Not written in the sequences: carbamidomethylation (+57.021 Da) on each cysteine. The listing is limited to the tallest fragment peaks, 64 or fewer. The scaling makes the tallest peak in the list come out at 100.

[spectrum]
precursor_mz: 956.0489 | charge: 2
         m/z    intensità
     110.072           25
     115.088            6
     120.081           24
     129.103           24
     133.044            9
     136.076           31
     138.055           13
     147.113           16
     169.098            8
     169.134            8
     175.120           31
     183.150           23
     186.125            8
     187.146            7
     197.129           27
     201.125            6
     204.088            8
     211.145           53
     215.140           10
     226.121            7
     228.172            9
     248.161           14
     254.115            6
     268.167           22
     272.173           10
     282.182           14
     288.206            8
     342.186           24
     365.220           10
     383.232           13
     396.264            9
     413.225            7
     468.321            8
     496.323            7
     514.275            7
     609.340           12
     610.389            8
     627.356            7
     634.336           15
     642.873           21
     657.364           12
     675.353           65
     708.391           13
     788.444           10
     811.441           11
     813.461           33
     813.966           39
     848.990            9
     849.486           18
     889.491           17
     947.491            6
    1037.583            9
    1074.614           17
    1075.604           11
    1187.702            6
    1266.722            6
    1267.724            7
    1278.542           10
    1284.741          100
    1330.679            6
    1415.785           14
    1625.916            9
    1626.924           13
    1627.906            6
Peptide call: ITAPLMPLGKTLPCGLTK, very high, 99%
Modified residues: only the fixed ones
Calculated monoisotopic mass: 1910.0733 Da
Mass error: +5.2 ppm
Matched intensity: 70%
Source protein: Laminin subunit gamma-2 (LAMC2, Q13753)
Position in protein: 296-313
Order not shown by the fragments: I1-T2, G9-K10, P13-L16
Assigned peaks:
- 147.113: y1+
- 248.161: y2+
- 675.353: y6+
- 788.444: y7+
- 889.491: y8+
- 1074.614: y10+
- 1187.702: y11+
- 1284.741: y12+
- 642.873: y12++
- 1415.785: y13+
- 708.391: y13++
- 1625.916: y15+
- 813.461: y15++
- 848.990: y16++
- 215.140: b2+
- 383.232: b4+
- 627.356: b6+
- 129.103: y1-H2O+
- 1266.722: y12-H2O+
- 1267.724: y12-NH3+
- 197.129: b2-H2O+
- 268.167: b3-H2O+
- 365.220: b4-H2O+
- 609.340: b6-H2O+
- 187.146: a2+
- 169.098: AP internal
- 183.150: PL-CO internal
- 186.125: GK internal
- 211.145: PL internal
- 282.182: APL internal
- 342.186: PLM internal
- 396.264: PLGK internal
- 413.225: APLM internal
- 133.044: imm. C(cam)
- 813.966: y15++ isotope
- 849.486: y16++ isotope
- 1626.924: y15+ isotope

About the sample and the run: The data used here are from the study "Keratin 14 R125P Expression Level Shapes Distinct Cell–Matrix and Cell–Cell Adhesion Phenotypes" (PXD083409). Organism(s): Homo sapiens. Recorded for this sample: material: integrin adhesion complexes from keratinocytes; time: 72 h culture; extract: DTBP-crosslinked integrin adhesion complex isolation, in-gel trypsin digestion. Proteolytic enzyme: trypsin. Mass spectrometer: Q Exactive HF.